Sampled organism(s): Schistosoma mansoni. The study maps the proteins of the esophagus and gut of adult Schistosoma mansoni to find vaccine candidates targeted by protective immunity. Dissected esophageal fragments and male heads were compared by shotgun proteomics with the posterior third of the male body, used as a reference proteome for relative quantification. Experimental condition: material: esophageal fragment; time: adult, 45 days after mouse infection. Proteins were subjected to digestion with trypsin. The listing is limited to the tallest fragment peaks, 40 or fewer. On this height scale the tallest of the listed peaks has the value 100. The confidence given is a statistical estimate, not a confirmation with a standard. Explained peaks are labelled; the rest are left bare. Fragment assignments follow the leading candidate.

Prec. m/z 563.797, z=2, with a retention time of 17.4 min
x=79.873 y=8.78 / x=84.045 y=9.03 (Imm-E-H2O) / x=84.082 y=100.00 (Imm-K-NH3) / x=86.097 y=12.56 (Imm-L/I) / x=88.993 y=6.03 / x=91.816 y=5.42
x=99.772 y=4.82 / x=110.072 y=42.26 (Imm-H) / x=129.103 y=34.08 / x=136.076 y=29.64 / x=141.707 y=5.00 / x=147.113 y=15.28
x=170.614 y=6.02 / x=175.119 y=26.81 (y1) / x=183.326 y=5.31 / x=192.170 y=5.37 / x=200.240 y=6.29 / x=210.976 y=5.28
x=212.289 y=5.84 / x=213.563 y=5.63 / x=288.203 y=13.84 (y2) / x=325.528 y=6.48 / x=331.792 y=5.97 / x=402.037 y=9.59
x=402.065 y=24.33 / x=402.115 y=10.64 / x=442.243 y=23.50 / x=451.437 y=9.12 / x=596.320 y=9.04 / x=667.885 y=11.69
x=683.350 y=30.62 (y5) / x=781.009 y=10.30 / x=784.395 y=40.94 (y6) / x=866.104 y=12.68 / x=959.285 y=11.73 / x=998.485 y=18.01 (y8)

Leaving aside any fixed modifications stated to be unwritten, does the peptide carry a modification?
Negative.

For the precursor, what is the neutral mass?
It comes to 1125.579 Da, via (m/z − 1.00728) × 2.

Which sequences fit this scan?
KDVTHEELR
Estimated probability: 99%
Not ruled out: none

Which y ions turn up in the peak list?
y1, y2, y5, y6 and y8.

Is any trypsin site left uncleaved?
1; cleavage was missed after K1.

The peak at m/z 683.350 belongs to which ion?
m/z 683.350 corresponds to y5, i.e. the last 5 residues (HEELR), charge 1+.

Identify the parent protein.
Putative heterogeneous nuclear ribonucleoprotein (A0A3Q0KG14), residues 117 to 125.